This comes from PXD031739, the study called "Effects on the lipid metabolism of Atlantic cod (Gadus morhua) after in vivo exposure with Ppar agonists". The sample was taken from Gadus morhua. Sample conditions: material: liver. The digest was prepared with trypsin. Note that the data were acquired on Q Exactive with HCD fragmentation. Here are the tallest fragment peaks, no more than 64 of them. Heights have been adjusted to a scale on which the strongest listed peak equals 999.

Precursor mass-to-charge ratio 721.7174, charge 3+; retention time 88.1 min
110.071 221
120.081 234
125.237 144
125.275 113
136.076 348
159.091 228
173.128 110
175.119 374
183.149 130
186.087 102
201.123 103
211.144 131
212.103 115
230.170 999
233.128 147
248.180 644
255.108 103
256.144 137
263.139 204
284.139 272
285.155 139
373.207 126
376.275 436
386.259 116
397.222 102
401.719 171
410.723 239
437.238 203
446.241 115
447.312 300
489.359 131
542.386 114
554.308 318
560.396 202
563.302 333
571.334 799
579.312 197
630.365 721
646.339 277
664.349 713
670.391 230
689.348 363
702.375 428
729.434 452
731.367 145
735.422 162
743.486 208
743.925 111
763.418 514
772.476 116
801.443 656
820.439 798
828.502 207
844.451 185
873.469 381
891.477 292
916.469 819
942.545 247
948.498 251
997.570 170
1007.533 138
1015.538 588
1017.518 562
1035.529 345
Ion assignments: {"175.119": "y1 +R", "571.334": "y4 +PWL", "702.375": "y5 +M", "801.443": "y6 +V", "916.469": "y7 +D", "1015.538": "y8 +V", "563.302": "b3 +(tmt)-FGE", "664.349": "b4 +T", "763.418": "b5 +V", "820.439": "b6 +G", "891.477": "b7 +A", "948.498": "b8 +G", "1035.529": "b9 +S", "554.308": "y4-NH3", "646.339": "b4-H2O", "873.469": "b7-H2O", "1017.518": "b9-H2O", "735.422": "a5", "1007.533": "a9", "173.128": "internal-TV-CO", "186.087": "internal-GAG", "201.123": "internal-TV", "256.144": "internal-PW-CO", "284.139": "internal-PW", "285.155": "internal-VGAG", "397.222": "internal-PWL", "120.081": "imm F", "159.091": "imm W", "230.170": "whole tag"}
Peptide call: (tmt)-FGETVGAGSLVDVMPWLR (99%)
Formula: C96[13C]4H156N23[15N]O27S
Error: -4.3 ppm
Intensity explained: 59%
Cleavages seen: 13 of 17
Observed mass: 2162.130 Da
Residues the ladder does not order: F1-E3, P15-L17